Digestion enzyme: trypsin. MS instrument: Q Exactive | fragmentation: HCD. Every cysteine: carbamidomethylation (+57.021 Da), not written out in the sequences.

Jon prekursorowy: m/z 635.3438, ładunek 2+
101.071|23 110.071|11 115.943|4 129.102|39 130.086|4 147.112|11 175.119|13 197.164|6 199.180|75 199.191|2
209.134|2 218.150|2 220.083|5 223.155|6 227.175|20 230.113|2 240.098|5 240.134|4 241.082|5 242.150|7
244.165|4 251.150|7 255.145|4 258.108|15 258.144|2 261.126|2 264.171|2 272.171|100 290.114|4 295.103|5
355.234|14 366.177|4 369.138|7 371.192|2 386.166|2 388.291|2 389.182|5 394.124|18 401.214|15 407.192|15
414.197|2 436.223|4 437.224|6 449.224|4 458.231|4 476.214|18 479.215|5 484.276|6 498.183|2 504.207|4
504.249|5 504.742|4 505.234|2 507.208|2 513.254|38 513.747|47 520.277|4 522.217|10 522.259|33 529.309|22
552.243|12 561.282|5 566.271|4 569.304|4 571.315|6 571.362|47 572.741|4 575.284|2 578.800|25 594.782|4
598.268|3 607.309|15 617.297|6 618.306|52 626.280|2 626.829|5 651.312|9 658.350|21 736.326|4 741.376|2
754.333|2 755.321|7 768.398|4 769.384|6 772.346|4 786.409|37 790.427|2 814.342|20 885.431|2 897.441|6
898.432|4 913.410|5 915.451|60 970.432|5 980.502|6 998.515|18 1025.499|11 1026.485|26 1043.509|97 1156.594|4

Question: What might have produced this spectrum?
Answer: LIQEQEKEPR (prob. 99%)

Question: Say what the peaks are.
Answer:
* 101.071 = immonium Q
* 175.119 = y1
* 199.180 = a2
* 227.175 = b2
* 230.113 = internal-QE-CO
* 240.098 = internal-QE-H2O
* 240.134 = internal-EK-H2O
* 242.150 = internal-IQ
* 255.145 = y2-NH3
* 258.108 = internal-QE
* 258.144 = internal-EK
* 272.171 = y2
* 355.234 = b3
* 371.192 = internal-IQE
* 386.166 = internal-QEQ
* 401.214 = y3
* 449.224 = y7-H2O++
* 458.231 = y7++
* 484.276 = b4
* 513.254 = y8-H2O++
* 513.747 = y8-NH3++
* 522.259 = y8++
* 529.309 = y4
* 578.800 = y9++
* 626.829 = precursor-NH3++
* 658.350 = y5
* 741.376 = b6
* 768.398 = y6-H2O
* 769.384 = y6-NH3
* 786.409 = y6
* 897.441 = y7-H2O
* 898.432 = y7-NH3
* 915.451 = y7
* 980.502 = b8-H2O
* 998.515 = b8
* 1025.499 = y8-H2O
* 1026.485 = y8-NH3
* 1043.509 = y8
* 1156.594 = y9

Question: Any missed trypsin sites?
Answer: The number of missed sites is 1: after K7.

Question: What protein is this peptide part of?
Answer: Atrial natriuretic peptide-converting enzyme (CORIN, Q9Y5Q5), residues 740 to 749.

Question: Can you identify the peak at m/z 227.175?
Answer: m/z 227.175, ion b2, the first 2 residues (LI), charge 1+.

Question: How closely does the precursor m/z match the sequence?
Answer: Error in ppm: +0.5 (calculated m/z 635.3435).